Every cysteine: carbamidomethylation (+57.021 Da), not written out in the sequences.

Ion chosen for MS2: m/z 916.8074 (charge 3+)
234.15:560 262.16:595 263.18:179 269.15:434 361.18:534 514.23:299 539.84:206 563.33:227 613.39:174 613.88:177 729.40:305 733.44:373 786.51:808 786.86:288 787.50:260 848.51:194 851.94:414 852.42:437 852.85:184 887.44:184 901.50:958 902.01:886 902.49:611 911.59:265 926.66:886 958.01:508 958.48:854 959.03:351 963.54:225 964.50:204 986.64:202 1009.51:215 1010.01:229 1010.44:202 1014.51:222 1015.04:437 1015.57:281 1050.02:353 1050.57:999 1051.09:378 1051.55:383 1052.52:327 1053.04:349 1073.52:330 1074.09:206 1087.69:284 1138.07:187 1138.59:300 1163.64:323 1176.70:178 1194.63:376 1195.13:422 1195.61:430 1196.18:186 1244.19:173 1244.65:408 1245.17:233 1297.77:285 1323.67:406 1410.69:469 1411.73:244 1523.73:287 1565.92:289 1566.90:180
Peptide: NFVLEKPIHFLSCLSDDGLSTISR
Confidence: 99%
Competing matches: none
Theoretical neutral mass: 2747.3953 Da
Precursor error: +1.9 ppm
Explained intensity: 32%
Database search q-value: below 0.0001
Protein: FeS assembly protein SufD (Nmar_0496, A9A1A6)
Protein positions: 160-183
Measured neutral mass: 2747.400 Da
Annotation:
- y10+, 1050.57
- y2+ or b2+, 262.16
- a2+, 234.15
- b3+, 361.18
- y13+, 1410.69
- y12+, 1323.67
- y21++, 1194.63
- y7+, 733.44
- y19++, 1073.52
- y11+, 1163.64
- b19+++, 729.40
- y14+, 1523.73
- y13+ isotope, 1411.73
- y5+, 563.33
- y9+, 963.54
- y18++, 1009.51
- b9++, 539.84
- y8+, 848.51
- y20++, 1138.07
- b10++, 613.39
- y22++ or b22++, 1244.19

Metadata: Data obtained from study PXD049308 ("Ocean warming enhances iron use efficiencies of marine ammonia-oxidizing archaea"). The biological source of the sample is Nitrosopumilus maritimus SCM1. Experimental condition: strain: SCM1; material: whole cells; medium: trace metal clean medium with 1 mM ammonia. The proteins had been digested by trypsin. MS instrument: Orbitrap Fusion. Low-resolution MS/MS; allow 0.5 m/z on fragment masses.